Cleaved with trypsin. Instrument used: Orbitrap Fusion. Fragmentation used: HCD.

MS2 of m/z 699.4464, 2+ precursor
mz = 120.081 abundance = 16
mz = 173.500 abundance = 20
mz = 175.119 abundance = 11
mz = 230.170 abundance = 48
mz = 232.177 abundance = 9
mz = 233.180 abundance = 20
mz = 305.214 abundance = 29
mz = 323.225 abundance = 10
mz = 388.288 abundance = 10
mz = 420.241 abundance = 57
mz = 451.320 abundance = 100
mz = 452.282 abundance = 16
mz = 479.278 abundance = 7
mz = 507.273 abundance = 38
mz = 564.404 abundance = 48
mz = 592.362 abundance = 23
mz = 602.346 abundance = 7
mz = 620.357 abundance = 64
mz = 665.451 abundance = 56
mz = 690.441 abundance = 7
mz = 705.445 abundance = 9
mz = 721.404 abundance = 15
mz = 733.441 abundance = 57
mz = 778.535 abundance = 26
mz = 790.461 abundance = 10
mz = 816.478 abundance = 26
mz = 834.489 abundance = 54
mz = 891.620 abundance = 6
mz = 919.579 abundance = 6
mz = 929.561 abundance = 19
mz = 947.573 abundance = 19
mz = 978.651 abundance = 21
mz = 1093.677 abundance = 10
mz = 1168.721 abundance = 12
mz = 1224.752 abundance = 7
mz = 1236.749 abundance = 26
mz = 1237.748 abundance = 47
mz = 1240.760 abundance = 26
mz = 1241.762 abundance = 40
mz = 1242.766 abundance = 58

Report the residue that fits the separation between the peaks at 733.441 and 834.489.
Peak-to-peak difference 101.048; matches threonine (T), residue mass 101.048.

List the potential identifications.
[TMTpro]-DSLLTLK[TMTpro] (confident, 99%)

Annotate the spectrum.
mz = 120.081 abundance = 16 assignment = n/a
mz = 173.500 abundance = 20 assignment = n/a
mz = 175.119 abundance = 11 assignment = n/a
mz = 230.170 abundance = 48 assignment = n/a
mz = 232.177 abundance = 9 assignment = n/a
mz = 233.180 abundance = 20 assignment = n/a
mz = 305.214 abundance = 29 assignment = tag ion
mz = 323.225 abundance = 10 assignment = n/a
mz = 388.288 abundance = 10 assignment = n/a
mz = 420.241 abundance = 57 assignment = b(1)
mz = 451.320 abundance = 100 assignment = y(1)
mz = 452.282 abundance = 16 assignment = n/a
mz = 479.278 abundance = 7 assignment = a(2)
mz = 507.273 abundance = 38 assignment = b(2)
mz = 564.404 abundance = 48 assignment = y(2)
mz = 592.362 abundance = 23 assignment = a(3)
mz = 602.346 abundance = 7 assignment = b(3)-18
mz = 620.357 abundance = 64 assignment = b(3)
mz = 665.451 abundance = 56 assignment = y(3)
mz = 690.441 abundance = 7 assignment = prec-18^2
mz = 705.445 abundance = 9 assignment = a(4)
mz = 721.404 abundance = 15 assignment = n/a
mz = 733.441 abundance = 57 assignment = b(4)
mz = 778.535 abundance = 26 assignment = y(4)
mz = 790.461 abundance = 10 assignment = n/a
mz = 816.478 abundance = 26 assignment = b(5)-18
mz = 834.489 abundance = 54 assignment = b(5)
mz = 891.620 abundance = 6 assignment = y(5)
mz = 919.579 abundance = 6 assignment = a(6)
mz = 929.561 abundance = 19 assignment = b(6)-18
mz = 947.573 abundance = 19 assignment = b(6)
mz = 978.651 abundance = 21 assignment = y(6)
mz = 1093.677 abundance = 10 assignment = n/a
mz = 1168.721 abundance = 12 assignment = n/a
mz = 1224.752 abundance = 7 assignment = n/a
mz = 1236.749 abundance = 26 assignment = n/a
mz = 1237.748 abundance = 47 assignment = n/a
mz = 1240.760 abundance = 26 assignment = n/a
mz = 1241.762 abundance = 40 assignment = n/a
mz = 1242.766 abundance = 58 assignment = n/a